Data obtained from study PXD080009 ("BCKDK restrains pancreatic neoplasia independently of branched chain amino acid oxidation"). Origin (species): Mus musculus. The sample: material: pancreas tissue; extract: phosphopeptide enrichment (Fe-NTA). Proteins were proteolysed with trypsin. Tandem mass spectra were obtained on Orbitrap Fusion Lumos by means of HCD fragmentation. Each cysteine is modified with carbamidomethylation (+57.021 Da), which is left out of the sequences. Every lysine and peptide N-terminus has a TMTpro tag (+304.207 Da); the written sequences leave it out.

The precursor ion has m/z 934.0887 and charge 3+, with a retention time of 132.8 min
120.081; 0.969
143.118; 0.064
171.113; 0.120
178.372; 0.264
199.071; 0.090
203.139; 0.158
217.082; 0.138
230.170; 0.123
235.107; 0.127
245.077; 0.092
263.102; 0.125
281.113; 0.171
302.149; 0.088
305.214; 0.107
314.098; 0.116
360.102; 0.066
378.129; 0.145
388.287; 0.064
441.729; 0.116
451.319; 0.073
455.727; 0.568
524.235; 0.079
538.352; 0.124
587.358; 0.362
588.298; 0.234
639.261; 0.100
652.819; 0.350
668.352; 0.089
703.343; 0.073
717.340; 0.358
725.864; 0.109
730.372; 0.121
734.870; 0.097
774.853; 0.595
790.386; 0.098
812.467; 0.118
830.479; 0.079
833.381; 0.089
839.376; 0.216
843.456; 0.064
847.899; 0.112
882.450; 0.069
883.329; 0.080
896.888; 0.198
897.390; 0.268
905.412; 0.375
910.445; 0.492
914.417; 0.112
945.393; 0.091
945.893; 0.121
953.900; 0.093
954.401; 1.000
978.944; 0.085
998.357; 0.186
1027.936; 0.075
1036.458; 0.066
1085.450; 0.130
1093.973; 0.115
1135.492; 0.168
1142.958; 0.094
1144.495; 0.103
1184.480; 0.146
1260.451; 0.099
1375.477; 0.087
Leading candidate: GRS(+79.97)PQPPAEEDEDDFDDTLVAI
Estimated probability: 99%
PTMs: phosphorylation on S3
Chemical formula: C110[13C]7H180N27[15N]2O48P
Error: -0.2 ppm
From protein: Heterogeneous nuclear ribonucleoprotein U-like protein 1 (Hnrnpul1, Q8VDM6)
Species: Mus musculus
Fragment annotation:
ion	m/z
imm. F	120.081
int(VA-CO)	143.118
int(VA)	171.113
int(DT-H2O)	199.071
y2	203.139
int(DT)	217.082
int(DF-CO)	235.107
int(ED)	245.077
int(DF)	263.102
tag ion	305.214
int(DED)	360.102
int(DDF)	378.129
b5(2+)	455.727
int(PPAEE)	524.235
b3-H3PO4	587.358
b8(2+)	588.298
int(PPAEED)	639.261
b9(2+)	652.819
b10-H3PO4(2+)	668.352
b10(2+)	717.340
b11-H3PO4(2+)	725.864
b11(2+)	774.853
b12-H3PO4(2+)	790.386
b5-H3PO4	812.467
b12(2+)	839.376
b13-H3PO4(2+)	847.899
a5	882.450
b13(2+)	896.888
b13(2+) M+1	897.390
b14-H3PO4(2+)	905.412
b5	910.445
b14-H2O(2+)	945.393
b14-NH3(2+)	945.893
b14(2+)	954.401
b15-H3PO4(2+)	978.944
b15(2+)	1027.936
b16-H3PO4(2+)	1036.458
b16(2+)	1085.450
b17-H3PO4(2+)	1093.973
b17(2+)	1142.958
b18-H3PO4(2+)	1144.495
b18-H2O(2+)	1184.480